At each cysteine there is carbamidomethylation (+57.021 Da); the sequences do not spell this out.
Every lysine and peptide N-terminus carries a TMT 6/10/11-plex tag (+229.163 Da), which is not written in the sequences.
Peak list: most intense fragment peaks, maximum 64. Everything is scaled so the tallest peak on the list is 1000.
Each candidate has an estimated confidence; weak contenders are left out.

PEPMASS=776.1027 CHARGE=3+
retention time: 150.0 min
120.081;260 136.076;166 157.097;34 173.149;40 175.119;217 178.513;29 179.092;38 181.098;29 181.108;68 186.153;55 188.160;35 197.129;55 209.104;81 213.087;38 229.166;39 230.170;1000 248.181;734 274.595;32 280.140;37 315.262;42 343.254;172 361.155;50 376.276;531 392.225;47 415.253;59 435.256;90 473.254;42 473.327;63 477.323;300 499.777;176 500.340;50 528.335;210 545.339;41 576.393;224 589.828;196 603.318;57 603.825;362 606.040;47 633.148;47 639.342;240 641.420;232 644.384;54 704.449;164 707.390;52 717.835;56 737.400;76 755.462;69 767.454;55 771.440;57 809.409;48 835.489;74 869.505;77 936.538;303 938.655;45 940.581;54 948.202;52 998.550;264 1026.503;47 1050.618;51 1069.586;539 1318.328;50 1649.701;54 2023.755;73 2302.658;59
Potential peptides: {"ANLLNNEAHAITMQVTK": "99%"}
Formula: C95[13C]8H174N26[15N]2O30S
Calculated mass: 2325.2880 Da
Explained intensity: 58%
Cleavages seen: 15 of 16
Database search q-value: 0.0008
Protein: ATP-dependent DNA helicase Q1 (RECQL, P46063)
Position in protein: 576-592
Protein's organism: Homo sapiens
Observed mass: 2325.286 Da
Residues whose order the peaks leave open: A1-N2
Fragment assignments:
120.081;260(?) 136.076;166(?) 157.097;34(?) 173.149;40(?) 175.119;217(?) 178.513;29(?) 179.092;38(?) 181.098;29(?) 181.108;68(int(AH-CO)) 186.153;55(?) 188.160;35(?) 197.129;55(?) 209.104;81(int(AH)) 213.087;38(?) 229.166;39(?) 230.170;1000(intact tag) 248.181;734(?) 274.595;32(?) 280.140;37(int(AHA)) 315.262;42(?) 343.254;172(?) 361.155;50(int(TMQ)) 376.276;531(y1) 392.225;47(?) 415.253;59(b2) 435.256;90(?) 473.254;42(?) 473.327;63(?) 477.323;300(y2) 499.777;176(?) 500.340;50(a3) 528.335;210(b3) 545.339;41(?) 576.393;224(y3) 589.828;196(?) 603.318;57(?) 603.825;362(b9(2+)) 606.040;47(?) 633.148;47(?) 639.342;240(b10(2+)) 641.420;232(b4) 644.384;54(?) 704.449;164(y4) 707.390;52(?) 717.835;56(?) 737.400;76(b12-H2O(2+)) 755.462;69(b5) 767.454;55(?) 771.440;57(?) 809.409;48(?) 835.489;74(y5) 869.505;77(b6) 936.538;303(y6) 938.655;45(?) 940.581;54(?) 948.202;52(?) 998.550;264(b7) 1026.503;47(?) 1050.618;51(?) 1069.586;539(b8) 1318.328;50(?) 1649.701;54(?) 2023.755;73(?) 2302.658;59(?)

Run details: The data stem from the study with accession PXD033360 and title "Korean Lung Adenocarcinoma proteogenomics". This one is from Homo sapiens. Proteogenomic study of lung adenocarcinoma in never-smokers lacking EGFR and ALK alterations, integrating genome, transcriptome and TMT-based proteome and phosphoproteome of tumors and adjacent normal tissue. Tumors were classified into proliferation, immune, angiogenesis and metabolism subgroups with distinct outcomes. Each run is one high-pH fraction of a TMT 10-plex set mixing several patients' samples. Recorded for this sample: material: lung tissue; clinical group: never-smoker lung adenocarcinoma without EGFR or ALK alteration; extract: tryptic peptides, high-pH reversed-phase fraction, global proteome; fraction: 12. Proteins were cut into peptides with trypsin. Fragmentation: HCD; instrument: Q Exactive.